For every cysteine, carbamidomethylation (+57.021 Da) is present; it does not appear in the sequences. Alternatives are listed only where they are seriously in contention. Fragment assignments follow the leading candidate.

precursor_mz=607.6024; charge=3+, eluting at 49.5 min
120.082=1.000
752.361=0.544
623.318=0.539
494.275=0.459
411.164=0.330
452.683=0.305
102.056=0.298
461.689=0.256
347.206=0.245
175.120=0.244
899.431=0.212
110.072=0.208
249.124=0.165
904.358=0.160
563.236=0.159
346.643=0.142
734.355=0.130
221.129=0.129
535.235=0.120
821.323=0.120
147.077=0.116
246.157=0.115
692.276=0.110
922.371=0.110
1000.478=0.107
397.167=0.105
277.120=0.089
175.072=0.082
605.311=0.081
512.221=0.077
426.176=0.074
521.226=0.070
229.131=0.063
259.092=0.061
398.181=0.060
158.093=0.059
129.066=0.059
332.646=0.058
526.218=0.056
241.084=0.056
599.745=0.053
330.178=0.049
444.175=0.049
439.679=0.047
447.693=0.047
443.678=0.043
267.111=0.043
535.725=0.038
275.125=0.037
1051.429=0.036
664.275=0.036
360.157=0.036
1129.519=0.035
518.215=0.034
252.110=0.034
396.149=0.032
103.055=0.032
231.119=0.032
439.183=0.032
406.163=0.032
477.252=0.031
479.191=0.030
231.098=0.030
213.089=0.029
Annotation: 175.12 [y1 +R] | 246.16 [y2 +A] | 347.21 [y3 +T] | 494.28 [y4 +F] | 623.32 [y5 +E] | 752.36 [y6 +E] | 899.43 [y7 +F] | 1000.48 [y8 +T] | 1129.52 [y9 +E] | 175.07 [b2 +SS] | 426.18 [b4 +NH] | 563.24 [b5 +H] | 692.28 [b6 +E] | 346.64 [b6(2+)] | 821.32 [b7 +E] | 411.16 [b7(2+)] | 922.37 [b8 +T] | 461.69 [b8(2+)] | 599.75 [b10(2+) +FE] | 158.09 [y1-NH3] | 229.13 [y2-NH3] | 330.18 [y3-NH3] | 477.25 [y4-NH3] | 605.31 [y5-H2O] | 734.36 [y6-H2O] | 904.36 [b8-H2O] | 452.68 [b8-H2O(2+)] | 1051.43 [b9-H2O] | 526.22 [b9-H2O(2+)] | 147.08 [a2] | 398.18 [a4] | 213.09 [ET-H2O internal] | 221.13 [TF-CO internal] | 231.10 [ET internal] | 241.08 [EE-H2O internal] | 249.12 [TF internal] | 252.11 [NH internal] | 259.09 [EE internal] | 267.11 [HE internal] | 275.13 [HH internal] | 277.12 [FE internal] | 406.16 [FEE internal] | 518.22 [NHHE internal] | 102.06 [Imm-E] | 110.07 [Imm-H] | 120.08 [Imm-F]
Rank 1: SSNHHEETFEEFTAR
Match confidence: 99%
Mods: none
Formula: C77H109N23O29
Calculated mass: 1819.7762 Da
Explained intensity: 89%
Bond coverage: 12 of 14
Protein match: Cytochrome c oxidase subunit 6, mitochondrial (COX6, A0A1D8PH08)
Organism: Candida albicans
Observed mass: 1819.785 Da
Peptide ends: one end was not made by the enzyme
Residues the ladder does not order: N3-H4

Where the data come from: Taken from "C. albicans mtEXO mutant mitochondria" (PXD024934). Source organism: Candida albicans. Sample details: material: isolated mitochondria; extract: FASP trypsin digest. Enzyme: trypsin. Instrument and fragmentation method: LTQ Orbitrap Elite, HCD.